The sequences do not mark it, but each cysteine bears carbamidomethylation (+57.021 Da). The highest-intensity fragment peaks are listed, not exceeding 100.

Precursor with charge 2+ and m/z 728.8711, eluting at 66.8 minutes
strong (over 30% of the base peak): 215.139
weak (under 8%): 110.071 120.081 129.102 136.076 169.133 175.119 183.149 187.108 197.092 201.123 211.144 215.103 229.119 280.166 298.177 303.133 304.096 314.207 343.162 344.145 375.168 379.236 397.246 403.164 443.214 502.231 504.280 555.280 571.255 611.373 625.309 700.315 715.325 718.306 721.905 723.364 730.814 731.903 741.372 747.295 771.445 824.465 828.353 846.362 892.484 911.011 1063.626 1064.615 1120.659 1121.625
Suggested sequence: GMDVVDTGAPISVPV - very strong, 99%
Modified residues: none
Chemical formula: C63H105N15O22S
Error: -0.2 ppm
Bond coverage: 7 of 14
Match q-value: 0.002
Source protein: ATP synthase subunit beta (atpD, P26527)
Residues whose order the peaks leave open: G1-D3, D6-T7, G8-A9, P10-S12, P14-V15
Fragment ions: 215.14: y2, 187.11: internal SV, 846.36: b9, 304.10: b3, 215.10: internal DV, 828.35: b9-H2O, 403.16: b4, 183.15: internal PI-CO, 280.17: internal PIS-H2O, 211.14: internal PI, 201.12: internal IS, 397.25: internal PISV, 611.37: y6, 375.17: a4, 502.23: b5, 718.31: b7, 298.18: internal PIS, 314.21: y3

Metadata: The sample derives from Synechocystis sp. PCC 6803 substr. GT-S. Recorded for this sample: treatment: BS3 chemical cross-linking. Cleaved with trypsin. The measurements were made on Q Exactive HF.